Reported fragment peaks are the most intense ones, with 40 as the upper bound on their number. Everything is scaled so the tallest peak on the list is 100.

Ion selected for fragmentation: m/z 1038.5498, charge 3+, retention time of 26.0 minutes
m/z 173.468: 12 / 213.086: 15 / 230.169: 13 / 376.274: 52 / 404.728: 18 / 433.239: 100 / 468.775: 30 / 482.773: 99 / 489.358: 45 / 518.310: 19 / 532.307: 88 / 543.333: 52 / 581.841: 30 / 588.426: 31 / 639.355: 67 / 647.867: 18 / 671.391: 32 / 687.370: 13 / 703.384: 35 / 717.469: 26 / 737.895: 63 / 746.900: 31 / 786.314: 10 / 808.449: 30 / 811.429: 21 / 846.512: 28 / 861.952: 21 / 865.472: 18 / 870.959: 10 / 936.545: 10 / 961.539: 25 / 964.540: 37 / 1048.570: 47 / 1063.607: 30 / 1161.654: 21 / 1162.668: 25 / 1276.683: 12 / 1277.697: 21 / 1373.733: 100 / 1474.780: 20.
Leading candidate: (tmt)-VVDQHGVVVDQSFTPDLSDEEVIK(tmt) [99%]
Modified residues: a TMT 6/10/11-plex tag on the N-terminus and a TMT 6/10/11-plex tag on K24
Calculated monoisotopic mass: 3112.6334 Da
Error: -1.9 ppm
Matched intensity: 94%
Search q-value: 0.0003
Interpreted peaks: b6++ 433.239 | y10 1373.733 | b7++ 482.773 | b8++ 532.307 | b10++ 639.355 | y11++ 737.895 | y1 376.274 | b3 543.333 | y7 1048.570 | y2 489.358 | b7 964.540 | b11++ 703.384 | b4 671.391 | y3 588.426 | b12++ 746.900 | b5 808.449 | b8 1063.607 | b9++ 581.841 | y5 846.512 | y4 717.469 | b9 1162.668 | y6 961.539 | b10 1277.697 | y12++ 811.429 | b14-H2O++ 861.952 | y8 1161.654 | y11 1474.780 | b6 865.472 | b5++ 404.728 | int PD 213.086 | intact tag 230.169 | y10++ 687.370 | y9 1276.683 | b14++ 870.959 | a7 936.545

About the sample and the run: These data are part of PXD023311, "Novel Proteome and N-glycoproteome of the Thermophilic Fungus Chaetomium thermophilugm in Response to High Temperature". The sample is from Thermochaetoides thermophila. The sample: strain: CGMCC 3.17990; material: mycelium; medium: CCM medium; time: 3 days growth; temperature: 30, 50 and 55 °C mixed in one TMT set; fraction: 6. Protein cleavage by trypsin. The peptide ions were fragmented by HCD; the mass spectrometer was Q Exactive Plus.